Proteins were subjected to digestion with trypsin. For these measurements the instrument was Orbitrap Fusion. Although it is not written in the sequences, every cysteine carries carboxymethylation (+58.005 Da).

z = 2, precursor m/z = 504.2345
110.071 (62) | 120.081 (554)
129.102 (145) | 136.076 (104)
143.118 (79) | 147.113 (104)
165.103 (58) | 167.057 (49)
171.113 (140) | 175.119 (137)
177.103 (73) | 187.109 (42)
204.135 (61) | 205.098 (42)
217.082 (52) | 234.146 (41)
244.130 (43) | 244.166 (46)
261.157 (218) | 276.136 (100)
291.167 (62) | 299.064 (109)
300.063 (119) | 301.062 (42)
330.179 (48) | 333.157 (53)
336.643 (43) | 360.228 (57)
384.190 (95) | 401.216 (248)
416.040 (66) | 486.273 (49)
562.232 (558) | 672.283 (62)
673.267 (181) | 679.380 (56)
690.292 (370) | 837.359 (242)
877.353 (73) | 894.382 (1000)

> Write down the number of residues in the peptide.
8 residues.

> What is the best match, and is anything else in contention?
IGFQCPER (99%)

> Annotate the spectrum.
120.08 is F immonium, 143.12 is a2, 171.11 is b2, 175.12 is y1, 177.10 is GF-CO internal, 205.10 is GF internal, 276.14 is FQ internal, 333.16 is GFQ internal, 336.64 is y5-H2O(2+), 384.19 is y3-NH3, 401.22 is y3, 562.23 is y4, 672.28 is y5-H2O, 673.27 is y5-NH3, 690.29 is y5, 837.36 is y6, 877.35 is y7-NH3, 894.38 is y7

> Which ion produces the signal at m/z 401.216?
The m/z 401.216 peak is y3, meaning the last 3 residues (PER), charge 1+.